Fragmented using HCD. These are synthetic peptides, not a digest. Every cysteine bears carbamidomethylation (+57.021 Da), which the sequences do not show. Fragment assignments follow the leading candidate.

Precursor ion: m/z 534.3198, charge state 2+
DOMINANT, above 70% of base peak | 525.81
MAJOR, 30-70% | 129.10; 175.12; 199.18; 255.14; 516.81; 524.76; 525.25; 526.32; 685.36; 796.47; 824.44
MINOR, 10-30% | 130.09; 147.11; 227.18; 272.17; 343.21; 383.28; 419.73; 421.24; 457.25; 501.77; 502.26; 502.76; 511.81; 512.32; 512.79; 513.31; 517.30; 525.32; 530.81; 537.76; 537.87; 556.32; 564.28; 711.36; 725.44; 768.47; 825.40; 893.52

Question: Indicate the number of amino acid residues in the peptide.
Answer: Length: 9 residues.

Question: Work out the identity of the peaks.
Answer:
- 175.12: y1
- 272.17: y2
- 343.21: y3
- 457.25: y4
- 556.32: y5
- 685.36: y6
- 421.24: y7^2
- 227.18: b2
- 383.28: b3
- 512.32: b4
- 725.44: b6
- 796.47: b7
- 893.52: b8
- 255.14: y2-NH3
- 824.44: y7-NH3
- 199.18: a2
- 768.47: a7
- 525.32: prec-H2O^2
- 525.81: prec-NH3^2

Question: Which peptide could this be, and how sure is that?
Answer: LLREVNAPR
Chance of being right: 0.99
Other possibilities: none

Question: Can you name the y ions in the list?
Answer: y1, y2, y3, y4, y5, y6 and y7.

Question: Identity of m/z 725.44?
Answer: The peak at m/z 725.44 belongs to b6, i.e. the first 6 residues (LLREVN), charge 1+.

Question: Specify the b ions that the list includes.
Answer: b2, b3, b4, b6, b7 and b8.

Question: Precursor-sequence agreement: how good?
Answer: m/z (calc) = 534.3196; error = +0.3 ppm.